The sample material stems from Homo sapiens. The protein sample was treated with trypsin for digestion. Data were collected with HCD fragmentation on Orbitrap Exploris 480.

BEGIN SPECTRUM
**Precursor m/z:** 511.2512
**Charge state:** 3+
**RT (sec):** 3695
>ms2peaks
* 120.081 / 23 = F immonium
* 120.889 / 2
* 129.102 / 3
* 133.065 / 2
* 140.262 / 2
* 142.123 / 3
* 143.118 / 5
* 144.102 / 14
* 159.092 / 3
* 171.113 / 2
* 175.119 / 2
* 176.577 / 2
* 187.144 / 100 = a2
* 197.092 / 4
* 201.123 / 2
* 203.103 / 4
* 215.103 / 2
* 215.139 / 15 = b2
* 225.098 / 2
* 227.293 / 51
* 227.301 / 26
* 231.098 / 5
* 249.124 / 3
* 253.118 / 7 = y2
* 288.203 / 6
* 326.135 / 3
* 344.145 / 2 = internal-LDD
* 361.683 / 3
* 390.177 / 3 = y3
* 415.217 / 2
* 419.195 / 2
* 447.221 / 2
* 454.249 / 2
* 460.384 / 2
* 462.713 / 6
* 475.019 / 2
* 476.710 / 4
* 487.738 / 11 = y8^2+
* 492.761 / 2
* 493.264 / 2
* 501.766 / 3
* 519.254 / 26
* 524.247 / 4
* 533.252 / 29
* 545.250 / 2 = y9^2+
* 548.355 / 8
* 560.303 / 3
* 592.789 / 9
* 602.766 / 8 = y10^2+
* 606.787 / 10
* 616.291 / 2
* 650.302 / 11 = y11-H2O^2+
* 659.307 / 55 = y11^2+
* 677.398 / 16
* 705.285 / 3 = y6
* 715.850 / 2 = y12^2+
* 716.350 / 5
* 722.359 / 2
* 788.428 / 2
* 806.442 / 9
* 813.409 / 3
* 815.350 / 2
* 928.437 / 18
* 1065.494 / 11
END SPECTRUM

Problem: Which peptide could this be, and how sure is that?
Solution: TILDDLRAEDHFS
Reliability: 99%

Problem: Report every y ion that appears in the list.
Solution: y2, y3, y6, y8, y9, y10, y11 and y12.

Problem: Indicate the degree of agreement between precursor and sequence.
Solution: The calculated m/z comes out at 511.2511, for an error of +0.2 ppm.

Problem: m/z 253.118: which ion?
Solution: Peak at m/z 253.118, assigned y2: the last 2 residues (FS), charge 1+.